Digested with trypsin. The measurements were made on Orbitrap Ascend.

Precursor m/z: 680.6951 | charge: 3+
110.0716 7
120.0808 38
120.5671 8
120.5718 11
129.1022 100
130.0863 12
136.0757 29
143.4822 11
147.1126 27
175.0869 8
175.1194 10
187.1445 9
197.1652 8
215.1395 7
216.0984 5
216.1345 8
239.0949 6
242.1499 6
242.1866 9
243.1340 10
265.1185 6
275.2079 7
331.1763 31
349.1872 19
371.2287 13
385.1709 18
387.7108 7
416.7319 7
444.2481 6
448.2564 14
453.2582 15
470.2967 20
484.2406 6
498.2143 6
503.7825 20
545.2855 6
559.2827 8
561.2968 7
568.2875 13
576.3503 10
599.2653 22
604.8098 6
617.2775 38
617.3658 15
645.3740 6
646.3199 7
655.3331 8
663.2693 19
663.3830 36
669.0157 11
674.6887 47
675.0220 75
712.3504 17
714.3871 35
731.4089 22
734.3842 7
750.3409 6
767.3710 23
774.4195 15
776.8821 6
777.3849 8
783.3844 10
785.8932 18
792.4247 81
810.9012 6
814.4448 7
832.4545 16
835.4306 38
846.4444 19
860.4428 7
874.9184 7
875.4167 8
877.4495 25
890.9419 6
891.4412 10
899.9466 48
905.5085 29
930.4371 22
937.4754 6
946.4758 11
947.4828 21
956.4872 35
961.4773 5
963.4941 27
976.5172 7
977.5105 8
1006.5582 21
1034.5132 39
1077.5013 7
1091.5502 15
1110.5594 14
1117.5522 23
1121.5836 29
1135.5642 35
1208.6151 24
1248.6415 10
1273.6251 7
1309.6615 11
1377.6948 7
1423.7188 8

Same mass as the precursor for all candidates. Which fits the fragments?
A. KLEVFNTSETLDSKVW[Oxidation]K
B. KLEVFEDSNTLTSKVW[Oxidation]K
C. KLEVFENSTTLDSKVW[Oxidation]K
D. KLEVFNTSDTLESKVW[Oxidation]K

Option: D; peptide: KLEVFNTSDTLESKVW[Oxidation]K.

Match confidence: good, 90%
Fragment assignments: 147.1126 -> y(1), 349.1872 -> y(2), 448.2564 -> y(3), 576.3503 -> y(4), 663.3830 -> y(5), 792.4247 -> y(6), 905.5085 -> y(7), 453.2582 -> y(7)++, 1006.5582 -> y(8), 503.7825 -> y(8)++, 1121.5836 -> y(9), 561.2968 -> y(9)++, 1208.6151 -> y(10), 604.8098 -> y(10)++, 1309.6615 -> y(11), 655.3331 -> y(11)++, 1423.7188 -> y(12), 712.3504 -> y(12)++, 785.8932 -> y(13)++, 835.4306 -> y(14)++, 899.9466 -> y(15)++, 956.4872 -> y(16)++, 242.1866 -> b(2), 371.2287 -> b(3), 470.2967 -> b(4), 617.3658 -> b(5), 731.4089 -> b(6), 832.4545 -> b(7), 416.7319 -> b(7)++, 1034.5132 -> b(9), 1135.5642 -> b(10), 568.2875 -> b(10)++, 1248.6415 -> b(11), 1377.6948 -> b(12), 846.4444 -> b(15)++, 947.4828 -> b(16)++, 129.1022 -> y(1)-H2O, 130.0863 -> y(1)-NH3, 331.1763 -> y(2)-H2O, 645.3740 -> y(5)-H2O, 774.4195 -> y(6)-H2O, 387.7108 -> y(6)-H2O++, 444.2481 -> y(7)-H2O++, 776.8821 -> y(13)-H2O++, 777.3849 -> y(13)-NH3++, 890.9419 -> y(15)-H2O++, 891.4412 -> y(15)-NH3++, 714.3871 -> b(6)-NH3, 814.4448 -> b(7)-H2O, 1117.5522 -> b(10)-H2O, 559.2827 -> b(10)-H2O++, 674.6887 -> parent-H2O+++, 675.0220 -> parent-NH3+++, 187.1445 -> TL-CO internal, 215.1395 -> TL internal, 216.0984 -> NT internal, 216.1345 -> SK internal, 243.1340 -> LE internal, 120.0808 -> F immonium